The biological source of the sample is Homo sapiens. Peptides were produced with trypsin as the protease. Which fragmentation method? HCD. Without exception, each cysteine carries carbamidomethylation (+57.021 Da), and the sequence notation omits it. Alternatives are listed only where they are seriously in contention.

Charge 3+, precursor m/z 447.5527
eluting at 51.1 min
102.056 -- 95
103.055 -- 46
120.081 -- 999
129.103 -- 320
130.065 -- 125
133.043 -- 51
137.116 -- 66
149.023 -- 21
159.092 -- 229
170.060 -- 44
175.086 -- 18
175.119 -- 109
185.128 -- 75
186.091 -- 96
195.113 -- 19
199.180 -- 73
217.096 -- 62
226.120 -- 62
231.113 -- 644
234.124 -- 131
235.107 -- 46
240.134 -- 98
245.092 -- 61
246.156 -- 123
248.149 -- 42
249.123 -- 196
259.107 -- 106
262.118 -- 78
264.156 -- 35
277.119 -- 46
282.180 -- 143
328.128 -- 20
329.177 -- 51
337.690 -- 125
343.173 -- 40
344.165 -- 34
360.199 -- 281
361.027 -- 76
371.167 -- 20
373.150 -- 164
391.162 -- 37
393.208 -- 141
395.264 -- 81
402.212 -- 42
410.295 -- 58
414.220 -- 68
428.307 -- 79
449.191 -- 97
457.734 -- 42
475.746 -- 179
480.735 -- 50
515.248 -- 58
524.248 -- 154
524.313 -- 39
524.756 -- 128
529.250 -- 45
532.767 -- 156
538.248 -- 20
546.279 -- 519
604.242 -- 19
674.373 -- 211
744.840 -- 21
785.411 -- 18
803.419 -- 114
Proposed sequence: EFNFEKWNAR
Confidence: 99%
Modified residues: none
Calculated monoisotopic mass: 1339.6309 Da
Mass error: +4.0 ppm
Bonds covered: 8 of 9
Protein: General transcription factor II-I (GTF2I, P78347)
Protein positions: 348-357
Protein's organism: Homo sapiens
Peak annotations: 175.119 y1 | 246.156 y2 | 360.199 y3 | 546.279 y4 | 674.373 y5 | 337.690 y5 2+ | 803.419 y6 | 402.212 y6 2+ | 475.746 y7 2+ | 532.767 y8 2+ | 277.119 b2 | 391.162 b3 | 343.173 y3-NH3 | 529.250 y4-NH3 | 329.177 y5-NH3 2+ | 785.411 y6-H2O | 393.208 y6-H2O 2+ | 259.107 b2-H2O | 373.150 b3-H2O | 102.056 a1 | 249.123 a2 | 234.124 int(FN-CO) | 262.118 int(FN) | 120.081 Imm-F | 159.092 Imm-W